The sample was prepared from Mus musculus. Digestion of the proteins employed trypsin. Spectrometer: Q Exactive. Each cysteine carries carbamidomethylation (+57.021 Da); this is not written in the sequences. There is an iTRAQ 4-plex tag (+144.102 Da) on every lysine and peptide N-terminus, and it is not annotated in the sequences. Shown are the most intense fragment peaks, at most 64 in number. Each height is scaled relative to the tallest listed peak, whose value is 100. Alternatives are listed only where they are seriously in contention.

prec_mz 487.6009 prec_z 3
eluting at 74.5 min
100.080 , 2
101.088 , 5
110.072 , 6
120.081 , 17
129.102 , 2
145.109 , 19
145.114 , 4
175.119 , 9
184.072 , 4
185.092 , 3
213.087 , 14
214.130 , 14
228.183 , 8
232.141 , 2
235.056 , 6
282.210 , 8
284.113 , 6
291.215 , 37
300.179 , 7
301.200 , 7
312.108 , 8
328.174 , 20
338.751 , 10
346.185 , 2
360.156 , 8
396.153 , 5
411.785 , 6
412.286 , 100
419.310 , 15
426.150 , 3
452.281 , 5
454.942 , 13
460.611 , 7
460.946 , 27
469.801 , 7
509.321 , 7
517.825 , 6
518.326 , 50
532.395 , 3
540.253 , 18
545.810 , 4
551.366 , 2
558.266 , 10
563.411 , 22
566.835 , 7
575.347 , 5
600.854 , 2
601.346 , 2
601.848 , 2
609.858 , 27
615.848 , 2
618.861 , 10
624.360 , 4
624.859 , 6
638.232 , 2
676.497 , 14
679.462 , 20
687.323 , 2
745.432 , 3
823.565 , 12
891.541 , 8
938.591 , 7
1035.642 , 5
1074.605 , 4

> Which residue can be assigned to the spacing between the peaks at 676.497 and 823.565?
The spacing of 147.068 matches phenylalanine (F), whose residue mass is 147.068.

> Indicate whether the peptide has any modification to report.
Yes, the peptide has phosphorylation on S1.

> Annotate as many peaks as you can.
y1 291.215; y2 563.411; y2 2+ 282.210; y3 676.497; y3 2+ 338.751; y4 823.565; y4 2+ 412.286; y5 938.591; y5 2+ 469.801; y6 1035.642; y6 2+ 518.326; y7 2+ 575.347; b1 312.108; b2 426.150; b4 638.232; y6-H2O 2+ 509.321; y7-NH3 2+ 566.835; b2-H3PO4 328.174; b4-H3PO4 540.253; b5-H3PO4 687.323; a1 284.113; precursor-H3PO4 3+ 454.942; internal-PD-CO 185.092; internal-PD 213.087; internal-PDF 360.156; internal-PDFLK 745.432; imm F 120.081; cleaved tag 145.109

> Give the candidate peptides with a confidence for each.
S(ph)NPDFLKK
Match probability: 99%